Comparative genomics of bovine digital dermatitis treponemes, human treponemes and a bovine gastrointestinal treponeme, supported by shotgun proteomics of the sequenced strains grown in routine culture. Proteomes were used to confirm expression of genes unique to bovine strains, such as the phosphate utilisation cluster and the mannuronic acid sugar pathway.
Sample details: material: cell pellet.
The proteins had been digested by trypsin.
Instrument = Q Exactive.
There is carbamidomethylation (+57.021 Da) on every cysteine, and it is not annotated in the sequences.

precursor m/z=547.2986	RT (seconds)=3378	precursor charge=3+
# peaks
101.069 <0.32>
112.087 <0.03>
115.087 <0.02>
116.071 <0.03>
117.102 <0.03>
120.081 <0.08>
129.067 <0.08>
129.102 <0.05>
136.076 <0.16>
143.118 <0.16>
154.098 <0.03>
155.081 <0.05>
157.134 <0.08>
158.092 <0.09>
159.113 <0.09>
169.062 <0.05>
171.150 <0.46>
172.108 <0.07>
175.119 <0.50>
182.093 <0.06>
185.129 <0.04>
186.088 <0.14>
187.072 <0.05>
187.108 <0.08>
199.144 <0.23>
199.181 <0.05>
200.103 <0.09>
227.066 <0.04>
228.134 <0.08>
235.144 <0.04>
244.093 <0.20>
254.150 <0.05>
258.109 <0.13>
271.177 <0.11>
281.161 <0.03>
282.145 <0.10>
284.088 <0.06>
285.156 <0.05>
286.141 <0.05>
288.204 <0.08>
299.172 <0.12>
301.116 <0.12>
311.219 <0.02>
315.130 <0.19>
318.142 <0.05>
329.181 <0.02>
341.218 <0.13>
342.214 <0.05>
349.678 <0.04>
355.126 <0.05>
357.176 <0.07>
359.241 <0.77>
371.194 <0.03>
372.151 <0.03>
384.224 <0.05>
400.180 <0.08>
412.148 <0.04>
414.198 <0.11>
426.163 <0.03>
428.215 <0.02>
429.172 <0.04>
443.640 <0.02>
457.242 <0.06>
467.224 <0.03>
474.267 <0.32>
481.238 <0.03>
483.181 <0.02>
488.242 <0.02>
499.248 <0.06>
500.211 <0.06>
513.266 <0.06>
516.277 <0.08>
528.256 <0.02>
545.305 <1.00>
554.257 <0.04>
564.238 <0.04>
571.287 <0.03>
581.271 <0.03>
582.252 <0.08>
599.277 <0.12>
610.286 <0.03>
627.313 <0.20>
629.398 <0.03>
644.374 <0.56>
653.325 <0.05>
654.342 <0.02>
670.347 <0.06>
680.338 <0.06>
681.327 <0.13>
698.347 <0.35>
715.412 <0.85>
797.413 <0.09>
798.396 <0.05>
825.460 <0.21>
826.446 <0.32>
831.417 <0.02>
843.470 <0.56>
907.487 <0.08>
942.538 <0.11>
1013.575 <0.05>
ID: VVGQDQAVQAVADAIR
Match confidence: 99%
Formula: C69H118N22O24
Bonds covered: 13 of 15
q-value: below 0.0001
From protein: Chaperone protein ClpB (clpB, A0AA87TF51)
Protein positions: 574-589
Stretches of unproven order: G3-Q4
Peak labels:
  112.087 immonium R-NH3
  157.134 int(AI-CO)
  158.092 y1-NH3
  171.150 a2
  172.108 int(QA-CO)
  175.119 y1
  185.129 int(AI)
  186.088 int(GQ)
  187.072 int(AD)
  199.144 b2
  200.103 int(QA)
  228.134 int(VQ)
  244.093 int(QD)
  258.109 int(ADA)
  271.177 y2-NH3
  285.156 int(VGQ)
  286.141 int(VAD)
  288.204 y2
  299.172 int(QAV)
  301.116 int(GQD)
  315.130 int(DQA)
  342.214 y3-NH3
  357.176 int(AVAD)
  359.241 y3
  371.194 int(ADAI)
  372.151 int(QDQ)
  384.224 b4
  400.180 int(VGQD)
  414.198 int(DQAV)
  429.172 int(GQDQ)
  457.242 y4-NH3
  474.267 y4
  481.238 b5-H2O
  499.248 b5
  545.305 y5
  610.286 b6-NH3
  627.313 b6
  644.374 y6
  680.338 b7-H2O
  681.327 b7-NH3
  698.347 b7
  715.412 y7
  797.413 b8
  825.460 y8-H2O
  826.446 y8-NH3
  843.470 y8
  942.538 y9
  1013.575 y10